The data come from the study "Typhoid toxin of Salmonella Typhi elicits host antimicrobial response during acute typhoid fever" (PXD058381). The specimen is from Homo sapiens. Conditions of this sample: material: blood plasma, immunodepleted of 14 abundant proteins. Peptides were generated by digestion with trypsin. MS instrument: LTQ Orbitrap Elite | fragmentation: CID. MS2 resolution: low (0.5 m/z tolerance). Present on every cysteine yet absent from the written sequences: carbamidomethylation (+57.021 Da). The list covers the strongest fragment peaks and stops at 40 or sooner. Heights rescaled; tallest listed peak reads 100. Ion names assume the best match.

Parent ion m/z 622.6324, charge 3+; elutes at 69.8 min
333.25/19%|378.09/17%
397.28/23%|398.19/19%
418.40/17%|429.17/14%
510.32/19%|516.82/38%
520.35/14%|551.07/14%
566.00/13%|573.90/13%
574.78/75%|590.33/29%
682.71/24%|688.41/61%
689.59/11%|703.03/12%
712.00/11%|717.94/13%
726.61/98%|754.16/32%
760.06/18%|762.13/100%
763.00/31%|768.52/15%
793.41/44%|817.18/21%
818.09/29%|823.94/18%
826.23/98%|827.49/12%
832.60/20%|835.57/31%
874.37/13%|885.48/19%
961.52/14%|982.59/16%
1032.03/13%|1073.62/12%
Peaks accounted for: 510.32 -> y4, 793.41 -> y6 +PW, 726.61 -> y11++, 762.13 -> y12++ +A, 826.23 -> y13++ +Q, 551.07 -> y13+++, 574.78 -> y14+++ +A, 1073.62 -> b10, 397.28 -> b5-H2O or y6++
Match: SGAQAT[Formyl]WTELPWPHEK, doubtful or SGAQATWT[Formyl]ELPWPHEK, doubtful
Localization is not certain.
Precursor neutral mass: 1864.875 Da